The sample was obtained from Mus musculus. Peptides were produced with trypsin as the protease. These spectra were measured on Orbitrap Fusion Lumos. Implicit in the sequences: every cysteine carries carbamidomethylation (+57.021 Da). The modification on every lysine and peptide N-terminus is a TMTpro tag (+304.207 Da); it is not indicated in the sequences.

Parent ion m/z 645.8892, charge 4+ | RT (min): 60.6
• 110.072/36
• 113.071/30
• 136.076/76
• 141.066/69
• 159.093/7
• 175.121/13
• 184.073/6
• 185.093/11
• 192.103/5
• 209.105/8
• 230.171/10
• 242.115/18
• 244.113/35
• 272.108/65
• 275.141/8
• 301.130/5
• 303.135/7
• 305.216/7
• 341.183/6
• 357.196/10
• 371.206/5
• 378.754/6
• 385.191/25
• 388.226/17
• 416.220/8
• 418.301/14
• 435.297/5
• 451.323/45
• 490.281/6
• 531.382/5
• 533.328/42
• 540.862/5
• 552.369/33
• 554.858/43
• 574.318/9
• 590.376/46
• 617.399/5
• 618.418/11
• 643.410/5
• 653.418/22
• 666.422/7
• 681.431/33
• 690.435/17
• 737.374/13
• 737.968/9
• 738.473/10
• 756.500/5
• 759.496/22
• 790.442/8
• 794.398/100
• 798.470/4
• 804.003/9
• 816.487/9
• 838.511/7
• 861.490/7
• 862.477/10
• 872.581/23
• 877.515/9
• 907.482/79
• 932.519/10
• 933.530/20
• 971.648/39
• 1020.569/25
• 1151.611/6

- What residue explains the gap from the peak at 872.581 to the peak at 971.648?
  A gap of 99.067 fits valine (V), residue mass 99.068.

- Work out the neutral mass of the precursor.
  From (m/z − 1.00728) × 4 we get 2579.528 Da.

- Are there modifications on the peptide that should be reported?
  Negative.

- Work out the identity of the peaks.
  - y1 +K, 451.323
- y2 +T, 552.369
- y3 +T, 653.418
- y4 +Y, 816.487
- b1 +I, 418.301
- b2 +L, 531.382
- b4 +DL, 759.496
- b5 +L, 872.581
- b6 +V, 971.648
- b7^2 +H, 554.858
- b8^2 +A, 590.376
- b10^2 +IS, 690.435
- b12^2 +IN, 804.003
- y4-H2O, 798.470
- b10-H2O^2, 681.431
- b11-H2O^2, 737.968
- b13-H2O^2, 838.511
- a3, 618.418
- Imm-H, 110.072
- Imm-Y, 136.076
- tag ion, 305.216
- b11-H2O^2 iso1, 738.473

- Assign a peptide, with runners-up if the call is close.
  ILDLLVHAISINSAYTTK (almost certain, 99%)

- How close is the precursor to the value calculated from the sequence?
  The computed m/z is 645.8869; the error is therefore +3.6 ppm.

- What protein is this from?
  Calcium-transporting ATPase (Atp2b3, Q0VF55), residues 508 to 525.